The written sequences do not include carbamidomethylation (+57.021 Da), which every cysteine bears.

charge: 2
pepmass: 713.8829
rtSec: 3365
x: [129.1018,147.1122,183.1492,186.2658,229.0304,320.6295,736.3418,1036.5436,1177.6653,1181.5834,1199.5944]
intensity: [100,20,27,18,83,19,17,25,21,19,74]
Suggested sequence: KVYSCDLTTLVK
Chance of being right: 0.90
Chemical formula: C63H107N15O20S | Error: -1.8 ppm | Backbone bonds with an ion: 4 of 11 | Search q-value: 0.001 | Protein match: N-chimaerin (CHN1, P15882) | Protein positions: 264-275 | Protein's organism: Homo sapiens
Peak identities: 147.11 y1; 1036.54 y9; 1199.59 y10; 1181.58 b10; 129.10 y1-H2O

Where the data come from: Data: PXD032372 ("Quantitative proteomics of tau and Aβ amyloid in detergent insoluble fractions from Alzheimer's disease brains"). Derived from Homo sapiens. Sample details: material: frontal cortex; clinical group: Alzheimer's disease. The peptides come from proteins digested with trypsin. Precursors were fragmented using HCD; instrument: Orbitrap Eclipse.